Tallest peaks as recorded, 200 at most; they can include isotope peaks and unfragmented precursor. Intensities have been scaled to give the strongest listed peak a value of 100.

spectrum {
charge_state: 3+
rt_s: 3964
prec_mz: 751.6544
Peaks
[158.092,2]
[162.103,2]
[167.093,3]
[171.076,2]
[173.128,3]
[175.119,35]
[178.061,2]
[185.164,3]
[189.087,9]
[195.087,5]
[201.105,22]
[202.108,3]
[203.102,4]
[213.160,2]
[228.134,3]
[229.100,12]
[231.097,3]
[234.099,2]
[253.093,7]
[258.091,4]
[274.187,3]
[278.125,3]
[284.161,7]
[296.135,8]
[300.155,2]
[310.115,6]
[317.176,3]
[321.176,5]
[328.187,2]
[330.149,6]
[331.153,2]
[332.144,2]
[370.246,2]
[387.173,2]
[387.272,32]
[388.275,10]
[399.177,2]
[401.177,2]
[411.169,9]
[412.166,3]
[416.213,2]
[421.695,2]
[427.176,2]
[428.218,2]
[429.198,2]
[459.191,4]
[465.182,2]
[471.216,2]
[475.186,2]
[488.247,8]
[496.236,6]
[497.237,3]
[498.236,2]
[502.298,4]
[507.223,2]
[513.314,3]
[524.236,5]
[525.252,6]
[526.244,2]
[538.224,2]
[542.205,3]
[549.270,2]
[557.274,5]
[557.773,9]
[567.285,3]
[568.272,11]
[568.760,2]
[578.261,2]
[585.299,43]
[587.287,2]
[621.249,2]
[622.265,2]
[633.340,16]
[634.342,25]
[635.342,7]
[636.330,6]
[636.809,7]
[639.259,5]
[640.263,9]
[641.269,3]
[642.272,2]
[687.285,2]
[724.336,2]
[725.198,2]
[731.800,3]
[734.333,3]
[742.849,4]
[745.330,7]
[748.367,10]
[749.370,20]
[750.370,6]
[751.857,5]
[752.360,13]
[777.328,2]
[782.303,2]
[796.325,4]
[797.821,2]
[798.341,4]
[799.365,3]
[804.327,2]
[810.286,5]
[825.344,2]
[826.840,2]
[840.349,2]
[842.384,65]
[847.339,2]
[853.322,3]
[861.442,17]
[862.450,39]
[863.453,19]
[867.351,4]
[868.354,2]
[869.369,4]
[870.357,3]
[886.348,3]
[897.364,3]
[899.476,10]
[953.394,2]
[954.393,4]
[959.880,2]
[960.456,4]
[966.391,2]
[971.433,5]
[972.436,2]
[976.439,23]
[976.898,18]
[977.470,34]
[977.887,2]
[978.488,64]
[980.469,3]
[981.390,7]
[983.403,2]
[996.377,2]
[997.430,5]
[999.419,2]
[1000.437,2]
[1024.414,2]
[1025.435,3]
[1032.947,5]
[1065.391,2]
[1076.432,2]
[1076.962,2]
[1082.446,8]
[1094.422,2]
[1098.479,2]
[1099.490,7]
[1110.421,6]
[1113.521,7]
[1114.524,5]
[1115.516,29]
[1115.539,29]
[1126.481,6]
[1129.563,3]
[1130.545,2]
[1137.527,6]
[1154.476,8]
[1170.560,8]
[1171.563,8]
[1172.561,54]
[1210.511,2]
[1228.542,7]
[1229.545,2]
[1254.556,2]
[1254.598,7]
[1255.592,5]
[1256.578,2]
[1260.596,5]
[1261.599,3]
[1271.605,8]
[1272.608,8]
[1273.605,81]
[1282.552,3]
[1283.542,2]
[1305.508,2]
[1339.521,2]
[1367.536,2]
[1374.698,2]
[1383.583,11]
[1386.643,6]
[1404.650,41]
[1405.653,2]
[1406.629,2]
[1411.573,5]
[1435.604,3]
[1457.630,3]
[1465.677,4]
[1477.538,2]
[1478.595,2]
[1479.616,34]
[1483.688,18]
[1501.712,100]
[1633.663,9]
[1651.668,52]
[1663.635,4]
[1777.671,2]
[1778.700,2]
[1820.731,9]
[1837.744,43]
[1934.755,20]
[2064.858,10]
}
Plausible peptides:
1. TSINWGDTQEQEPC(+57.02)PPTDR with a sodium ion in place of a proton (+21.982 Da); the site is not settled (90%)
From protein: Uncharacterized protein (g.33585, A0A1B6ERD3) | Observed mass: 2251.941 Da
Fragment ions: y(1) +R (175.119); y(4) +PTD (488.247); y(5) +P (585.299); y(6) +C(+57.02) (745.330); y(7) +P (842.384); y(7) 2+ (421.695); y(8) +E (971.433); y(9) +Q (1099.490); y(10) +E (1228.542); y(12) +TQ (1457.630); y(13) 2+ +D(+21.98) (797.821); y(14) +G (1651.668); y(15) +W (1837.744); y(17) +IN (2064.858); y(17) 2+ (1032.947); b(2) +TS (189.087); b(4) +IN (416.213); b(7) +WGD(+21.98) (796.325); b(8) +T (897.364); b(9) +Q (1025.435); b(10) +E (1154.476); b(12) +QE (1411.573); y(1)-NH3 (158.092); y(4)-NH3 (471.216); y(5)-H2O (567.285); y(5)-NH3 (568.272); y(8)-NH3 (954.393); y(10)-H2O (1210.511); y(14)-H2O (1633.663); y(15)-NH3 (1820.731); y(16)-NH3 (1934.755); b(2)-H2O (171.076); b(3)-H2O (284.161); a(10) (1126.481); a(12) (1383.583); y(8) iso1 (972.436); y(10) iso1 (1229.545)

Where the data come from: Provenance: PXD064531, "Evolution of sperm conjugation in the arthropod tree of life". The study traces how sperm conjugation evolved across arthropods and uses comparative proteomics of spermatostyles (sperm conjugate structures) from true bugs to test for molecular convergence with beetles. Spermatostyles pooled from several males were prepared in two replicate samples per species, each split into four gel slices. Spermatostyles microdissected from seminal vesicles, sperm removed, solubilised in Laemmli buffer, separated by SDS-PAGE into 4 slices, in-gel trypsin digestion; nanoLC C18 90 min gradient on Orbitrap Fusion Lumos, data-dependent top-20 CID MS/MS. Recorded for this sample: organism: Cuerna striata; material: spermatostyles (pooled from several males); extract: SDS-PAGE gel slice, in-gel tryptic digest; fraction: gel slice 2. For digestion, trypsin was used. The experiment used Orbitrap Fusion Lumos as its mass spectrometer.